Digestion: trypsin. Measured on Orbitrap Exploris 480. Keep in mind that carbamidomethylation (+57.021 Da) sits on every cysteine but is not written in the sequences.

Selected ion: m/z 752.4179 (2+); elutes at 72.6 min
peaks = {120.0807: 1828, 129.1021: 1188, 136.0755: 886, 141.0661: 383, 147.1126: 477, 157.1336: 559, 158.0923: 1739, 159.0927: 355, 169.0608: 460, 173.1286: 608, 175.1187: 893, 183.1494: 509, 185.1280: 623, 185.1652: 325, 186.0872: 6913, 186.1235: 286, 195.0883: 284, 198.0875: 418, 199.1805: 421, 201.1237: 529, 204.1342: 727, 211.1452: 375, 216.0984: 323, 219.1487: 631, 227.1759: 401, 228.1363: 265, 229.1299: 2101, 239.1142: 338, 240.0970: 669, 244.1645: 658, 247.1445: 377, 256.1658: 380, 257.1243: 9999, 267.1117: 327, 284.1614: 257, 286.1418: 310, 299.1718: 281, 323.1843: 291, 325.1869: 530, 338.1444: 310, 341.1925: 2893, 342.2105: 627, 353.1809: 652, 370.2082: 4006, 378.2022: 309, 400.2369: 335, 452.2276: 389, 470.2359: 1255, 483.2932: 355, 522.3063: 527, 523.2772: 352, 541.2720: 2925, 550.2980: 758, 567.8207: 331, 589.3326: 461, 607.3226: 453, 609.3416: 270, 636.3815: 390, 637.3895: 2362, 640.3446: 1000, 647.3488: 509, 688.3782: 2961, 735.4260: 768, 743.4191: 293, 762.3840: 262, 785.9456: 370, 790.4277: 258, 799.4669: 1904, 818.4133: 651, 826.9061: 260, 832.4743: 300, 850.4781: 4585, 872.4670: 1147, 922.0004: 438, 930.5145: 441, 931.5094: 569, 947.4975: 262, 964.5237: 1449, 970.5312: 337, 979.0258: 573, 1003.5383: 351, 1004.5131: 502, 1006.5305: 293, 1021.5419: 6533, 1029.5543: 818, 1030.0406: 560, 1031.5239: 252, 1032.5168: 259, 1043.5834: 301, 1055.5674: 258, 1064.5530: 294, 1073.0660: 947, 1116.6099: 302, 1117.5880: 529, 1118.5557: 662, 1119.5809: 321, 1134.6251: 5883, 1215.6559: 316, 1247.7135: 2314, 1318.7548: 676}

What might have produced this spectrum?
NAAILGNPLVAEHGK
Confidence in the match: 99%

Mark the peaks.
ion	m/z
y1	147.1126
y2	204.1342
y3	341.1925
y4	470.2359
y5	541.2720
y6	640.3446
y8	850.4781
y9	964.5237
y10	1021.5419
y11	1134.6251
y11++	567.8207
y12	1247.7135
y13	1318.7548
b2	186.0872
b3	257.1243
b4	370.2082
b5	483.2932
y1-H2O	129.1021
y2-H2O	186.1235
y3-H2O	323.1843
y4-H2O	452.2276
y8-H2O	832.4743
y9-NH3	947.4975
y10-H2O	1003.5383
y10-NH3	1004.5131
y11-H2O	1116.6099
b2-NH3	169.0608
b3-H2O	239.1142
b3-NH3	240.0970
b4-NH3	353.1809
b6-H2O	522.3063
a2	158.0923
a3	229.1299
precursor-H2O++	743.4191
int(AI-CO)	157.1336
int(PL-CO)	183.1494
int(AI)	185.1280
int(HG)	195.0883
int(IL-CO)	199.1805
int(PL)	211.1452
int(IL)	227.1759
int(AAI)	256.1658
int(NPL)	325.1869
int(AEH)	338.1444
int(PLVAEH)	647.3488

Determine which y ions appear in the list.
y1, y2, y3, y4, y5, y6, y8, y9, y10, y11, y12 and y13.